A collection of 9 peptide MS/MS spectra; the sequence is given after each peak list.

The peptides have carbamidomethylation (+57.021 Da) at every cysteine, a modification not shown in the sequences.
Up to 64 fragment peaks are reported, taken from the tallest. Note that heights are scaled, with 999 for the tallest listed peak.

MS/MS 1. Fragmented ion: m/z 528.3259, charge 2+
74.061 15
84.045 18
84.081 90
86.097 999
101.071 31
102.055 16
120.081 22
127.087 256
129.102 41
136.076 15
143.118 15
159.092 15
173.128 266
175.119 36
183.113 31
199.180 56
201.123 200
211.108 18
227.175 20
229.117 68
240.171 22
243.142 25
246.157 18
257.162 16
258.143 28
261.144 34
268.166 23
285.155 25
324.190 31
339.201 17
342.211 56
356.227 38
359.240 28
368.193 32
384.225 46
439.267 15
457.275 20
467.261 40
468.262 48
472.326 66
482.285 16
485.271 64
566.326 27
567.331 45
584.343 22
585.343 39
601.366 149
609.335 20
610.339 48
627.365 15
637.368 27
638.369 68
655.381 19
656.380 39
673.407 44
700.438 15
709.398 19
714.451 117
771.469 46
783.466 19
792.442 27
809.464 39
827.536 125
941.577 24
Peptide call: EVLLELLAR (confidence 99%)
Precursor error: -1.3 ppm
Explained peaks: 84.05 imm. E-H2O | 86.10 imm. L/I | 102.06 a1+ | 175.12 y1+ | 199.18 internal LL-CO | 201.12 a2+ | 211.11 b2-H2O+ | 227.18 internal LL | 229.12 b2+ | 246.16 y2+ | 324.19 b3-H2O+ | 342.21 y3-NH3+ | 359.24 y3+ | 472.33 y4+ | 584.34 y5-NH3+ | 601.37 y5+ | 714.45 y6+ | 827.54 y7+

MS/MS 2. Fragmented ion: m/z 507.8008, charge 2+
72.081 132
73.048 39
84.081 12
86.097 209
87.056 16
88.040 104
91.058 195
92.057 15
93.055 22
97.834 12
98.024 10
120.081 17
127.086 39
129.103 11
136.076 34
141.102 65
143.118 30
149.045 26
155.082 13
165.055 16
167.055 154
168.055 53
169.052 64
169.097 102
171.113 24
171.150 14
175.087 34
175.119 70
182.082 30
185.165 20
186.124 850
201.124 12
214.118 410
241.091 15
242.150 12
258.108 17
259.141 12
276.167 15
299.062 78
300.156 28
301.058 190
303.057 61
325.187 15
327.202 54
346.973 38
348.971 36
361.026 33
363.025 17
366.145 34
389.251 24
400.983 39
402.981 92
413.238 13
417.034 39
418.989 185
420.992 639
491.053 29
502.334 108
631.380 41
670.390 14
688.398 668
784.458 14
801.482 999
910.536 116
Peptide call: NVIGEILTR (confidence 99%)
Precursor error: +0.1 ppm
Explained peaks: 72.08 imm. V | 86.10 imm. L/I | 87.06 a1+ | 143.12 internal IG-CO | 171.11 internal IG | 175.12 y1+ | 186.12 a2+ | 214.12 b2+ | 259.14 y2-NH3+ | 276.17 y2+ | 300.16 internal IGE | 327.20 b3+ | 389.25 y3+ | 413.24 internal IGEI | 502.33 y4+ | 631.38 y5+ | 670.39 y6-H2O+ | 688.40 y6+ | 784.46 y7-NH3+ | 801.48 y7+

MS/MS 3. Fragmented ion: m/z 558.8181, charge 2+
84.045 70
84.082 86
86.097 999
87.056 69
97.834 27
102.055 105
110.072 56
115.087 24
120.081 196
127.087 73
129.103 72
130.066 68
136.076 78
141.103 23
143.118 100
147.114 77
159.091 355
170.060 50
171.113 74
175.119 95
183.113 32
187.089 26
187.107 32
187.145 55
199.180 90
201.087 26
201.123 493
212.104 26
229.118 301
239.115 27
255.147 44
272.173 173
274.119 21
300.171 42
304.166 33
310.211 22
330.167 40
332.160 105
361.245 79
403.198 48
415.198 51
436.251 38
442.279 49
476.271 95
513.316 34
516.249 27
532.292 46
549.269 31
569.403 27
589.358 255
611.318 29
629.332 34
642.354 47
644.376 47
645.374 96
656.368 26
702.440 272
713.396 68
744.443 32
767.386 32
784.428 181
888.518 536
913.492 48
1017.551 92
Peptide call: VEWLIDTLK (confidence 99%)
Precursor error: -0.9 ppm
Explained peaks: 84.05 imm. E-H2O | 84.08 imm. K-NH3 | 86.10 imm. L/I | 102.06 imm. E | 129.10 y1-H2O+ | 147.11 y1+ | 159.09 imm. W | 201.12 a2+ | 229.12 b2+ | 272.17 internal WL-CO | 300.17 internal WL | 330.17 internal IDT | 361.25 y3+ | 415.20 b3+ | 436.25 y7-NH3++ | 476.27 y4+ | 589.36 y5+ | 702.44 y6+ | 888.52 y7+ | 1017.55 y8+

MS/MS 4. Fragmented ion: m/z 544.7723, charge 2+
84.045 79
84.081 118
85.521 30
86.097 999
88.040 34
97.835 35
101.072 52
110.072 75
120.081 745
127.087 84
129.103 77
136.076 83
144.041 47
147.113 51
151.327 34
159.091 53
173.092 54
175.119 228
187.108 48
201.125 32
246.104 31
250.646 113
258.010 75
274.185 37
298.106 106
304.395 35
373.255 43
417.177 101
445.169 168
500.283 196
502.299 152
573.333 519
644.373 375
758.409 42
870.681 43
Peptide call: (pyro)-QADFAAEVVR (confidence 99%)
Precursor error: +0.2 ppm
Explained peaks: 84.05 a1+ | 88.04 imm. D | 101.07 imm. Q | 120.08 imm. F | 175.12 y1+ | 274.19 y2+ | 298.11 b3+ | 373.26 y3+ | 417.18 a4+ | 445.17 b4+ | 502.30 y4+ | 573.33 y5+ | 644.37 y6+

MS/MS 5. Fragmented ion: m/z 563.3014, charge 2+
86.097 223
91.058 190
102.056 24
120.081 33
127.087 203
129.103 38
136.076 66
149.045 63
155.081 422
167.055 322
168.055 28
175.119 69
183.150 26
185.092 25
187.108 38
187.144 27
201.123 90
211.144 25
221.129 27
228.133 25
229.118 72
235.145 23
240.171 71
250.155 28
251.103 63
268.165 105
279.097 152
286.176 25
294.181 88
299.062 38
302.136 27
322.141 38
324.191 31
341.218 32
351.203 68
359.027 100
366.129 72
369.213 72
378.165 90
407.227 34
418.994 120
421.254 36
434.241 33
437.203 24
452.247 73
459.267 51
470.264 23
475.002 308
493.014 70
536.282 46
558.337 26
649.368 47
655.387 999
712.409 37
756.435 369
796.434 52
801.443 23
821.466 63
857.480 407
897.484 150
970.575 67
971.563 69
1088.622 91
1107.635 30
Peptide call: VETFLDVFR (confidence 90%)
Precursor error: +1.5 ppm
Explained peaks: 86.10 imm. L/I | 102.06 imm. E | 120.08 imm. F | 175.12 y1+ | 201.12 a2+ | 229.12 b2+ | 421.25 y3+ | 536.28 y4+ | 649.37 y5+ | 796.43 y6+ | 897.48 y7+

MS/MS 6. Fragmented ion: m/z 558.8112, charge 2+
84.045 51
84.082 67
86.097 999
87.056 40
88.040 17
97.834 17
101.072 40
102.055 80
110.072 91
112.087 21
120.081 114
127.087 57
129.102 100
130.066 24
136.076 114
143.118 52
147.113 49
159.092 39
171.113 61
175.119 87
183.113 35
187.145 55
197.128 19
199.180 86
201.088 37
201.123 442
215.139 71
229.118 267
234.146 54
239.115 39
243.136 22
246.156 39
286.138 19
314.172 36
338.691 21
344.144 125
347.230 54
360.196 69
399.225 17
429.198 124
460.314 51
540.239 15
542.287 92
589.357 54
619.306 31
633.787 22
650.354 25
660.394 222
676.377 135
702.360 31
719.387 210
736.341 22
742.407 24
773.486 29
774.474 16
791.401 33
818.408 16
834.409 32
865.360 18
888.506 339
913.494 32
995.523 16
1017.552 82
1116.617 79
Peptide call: VEDIAEIISK (confidence 99%)
Precursor error: +0.4 ppm
Explained peaks: 84.05 imm. E-H2O | 84.08 imm. K-NH3 | 86.10 imm. L/I | 88.04 imm. D | 102.06 imm. E | 129.10 y1-H2O+ | 147.11 y1+ | 201.09 internal AE | 201.12 a2+ | 215.14 internal EI-CO | 229.12 b2+ | 234.15 y2+ | 243.14 internal EI | 314.17 internal IAE | 344.14 b3+ | 347.23 y3+ | 429.20 internal EDIA | 460.31 y4+ | 589.36 y5+ | 660.39 y6+ | 773.49 y7+ | 888.51 y8+ | 1017.55 y9+ | 1116.62 precursor+

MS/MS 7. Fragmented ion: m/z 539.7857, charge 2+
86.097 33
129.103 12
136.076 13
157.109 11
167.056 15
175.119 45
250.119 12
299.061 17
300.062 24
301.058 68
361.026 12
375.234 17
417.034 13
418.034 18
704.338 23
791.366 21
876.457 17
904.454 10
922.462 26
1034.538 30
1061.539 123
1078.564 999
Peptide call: RGYTPESIR (confidence 90%)
Precursor error: +0.1 ppm
Explained peaks: 86.10 imm. L/I | 136.08 imm. Y | 157.11 y1-H2O+ | 175.12 y1+ | 375.23 y3+ | 704.34 b6+ | 791.37 b7+ | 876.46 a8+ | 904.45 b8+ | 922.46 y8+ | 1078.56 precursor+

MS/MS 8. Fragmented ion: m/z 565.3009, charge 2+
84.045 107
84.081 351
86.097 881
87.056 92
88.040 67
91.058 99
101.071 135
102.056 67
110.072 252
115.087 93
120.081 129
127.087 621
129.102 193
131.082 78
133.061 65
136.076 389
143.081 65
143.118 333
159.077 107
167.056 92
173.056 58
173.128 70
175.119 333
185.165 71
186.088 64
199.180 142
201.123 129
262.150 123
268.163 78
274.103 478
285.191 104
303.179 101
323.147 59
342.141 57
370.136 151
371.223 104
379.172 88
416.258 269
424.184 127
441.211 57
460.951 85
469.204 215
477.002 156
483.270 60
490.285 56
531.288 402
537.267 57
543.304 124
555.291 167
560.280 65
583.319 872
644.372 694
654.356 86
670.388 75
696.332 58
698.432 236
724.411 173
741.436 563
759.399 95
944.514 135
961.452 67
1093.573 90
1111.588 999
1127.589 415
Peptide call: QGSNVIDLQR (confidence 99%)
Precursor error: -1.3 ppm
Explained peaks: 84.05 imm. Q-NH3 | 86.10 imm. L/I | 87.06 imm. N | 88.04 imm. D | 101.07 a1+ | 175.12 y1+ | 186.09 b2+ | 303.18 y2+ | 370.14 b4-NH3+ | 416.26 y3+ | 469.20 b5-NH3+ | 531.29 y4+ | 644.37 y5+ | 696.33 b7-H2O+ | 944.51 y8+

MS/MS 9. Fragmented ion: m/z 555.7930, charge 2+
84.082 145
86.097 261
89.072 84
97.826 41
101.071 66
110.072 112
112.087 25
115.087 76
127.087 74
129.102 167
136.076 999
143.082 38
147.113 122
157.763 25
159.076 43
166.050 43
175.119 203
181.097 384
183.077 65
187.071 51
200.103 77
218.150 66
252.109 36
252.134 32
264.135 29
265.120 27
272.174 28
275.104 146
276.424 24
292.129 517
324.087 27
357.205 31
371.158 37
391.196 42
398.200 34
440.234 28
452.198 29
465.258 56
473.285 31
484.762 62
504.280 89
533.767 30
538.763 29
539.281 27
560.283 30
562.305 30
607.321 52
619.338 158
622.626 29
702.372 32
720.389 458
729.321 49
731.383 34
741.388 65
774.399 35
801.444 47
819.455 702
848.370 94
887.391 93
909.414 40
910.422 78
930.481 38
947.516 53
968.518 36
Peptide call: YQVTGTGGSIK (confidence 99%)
Precursor error: -0.2 ppm
Explained peaks: 84.08 imm. K-NH3 | 86.10 imm. L/I | 101.07 imm. Q | 129.10 y1-H2O+ | 136.08 imm. Y | 147.11 y1+ | 159.08 internal TG | 264.14 a2+ | 275.10 b2-NH3+ | 292.13 b2+ | 391.20 b3+ | 465.26 y10-H2O++ | 619.34 y7+ | 702.37 y8-H2O+ | 720.39 y8+ | 801.44 y9-H2O+ | 819.46 y9+ | 930.48 y10-NH3+ | 947.52 y10+

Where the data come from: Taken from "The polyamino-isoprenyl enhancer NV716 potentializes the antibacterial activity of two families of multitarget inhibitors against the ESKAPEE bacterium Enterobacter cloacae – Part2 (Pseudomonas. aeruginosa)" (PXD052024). Organism of origin: Pseudomonas aeruginosa BWHPSA046. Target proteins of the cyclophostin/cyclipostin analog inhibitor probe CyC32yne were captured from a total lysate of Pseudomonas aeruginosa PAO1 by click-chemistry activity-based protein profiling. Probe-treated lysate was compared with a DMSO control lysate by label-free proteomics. Digested with trypsin. Measurements were performed with Q Exactive Plus as the instrument. Peaks come from MaxQuant's processed lists, in which most multiply charged fragments are given as 1+.